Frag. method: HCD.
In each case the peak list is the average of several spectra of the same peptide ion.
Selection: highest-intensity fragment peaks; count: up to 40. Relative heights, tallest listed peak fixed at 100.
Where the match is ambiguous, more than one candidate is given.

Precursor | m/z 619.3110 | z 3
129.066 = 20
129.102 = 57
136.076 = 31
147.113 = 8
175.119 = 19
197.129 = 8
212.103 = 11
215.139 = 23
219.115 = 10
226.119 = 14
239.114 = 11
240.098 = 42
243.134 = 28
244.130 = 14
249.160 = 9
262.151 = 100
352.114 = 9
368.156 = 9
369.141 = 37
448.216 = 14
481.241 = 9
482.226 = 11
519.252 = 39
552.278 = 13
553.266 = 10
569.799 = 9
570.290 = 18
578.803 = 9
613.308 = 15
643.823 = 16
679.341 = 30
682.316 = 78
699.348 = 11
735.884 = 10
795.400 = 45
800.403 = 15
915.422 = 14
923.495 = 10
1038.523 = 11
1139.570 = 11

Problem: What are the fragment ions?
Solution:
y1 +R	175.119
y2 +S	262.151
y4 +AD	448.216
y5 +A	519.252
y6 +Y	682.316
y7 +L	795.400
y8 +K	923.495
y9 +D	1038.523
y10 +T	1139.570
y11++ +F	643.823
y12++ +A	679.341
y13++ +I	735.884
y14++ +E	800.403
b5	570.290
b2-H2O	239.114
b2-NH3	240.098
b3-H2O	368.156
b3-NH3	369.141
b4-H2O	481.241
b4-NH3	482.226
b5-H2O	552.278
b5-NH3	553.266
b6-H2O	699.348
b8-H2O	915.422
b10-H2O++	578.803
p-H2O+++	613.308
internal-EI-CO	215.139
internal-AF	219.115
internal-EI	243.134
internal-DK	244.130
immonium Y	136.076

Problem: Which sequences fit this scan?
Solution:
1) QQEIAFTDKLYAADSR [very strong, 99%]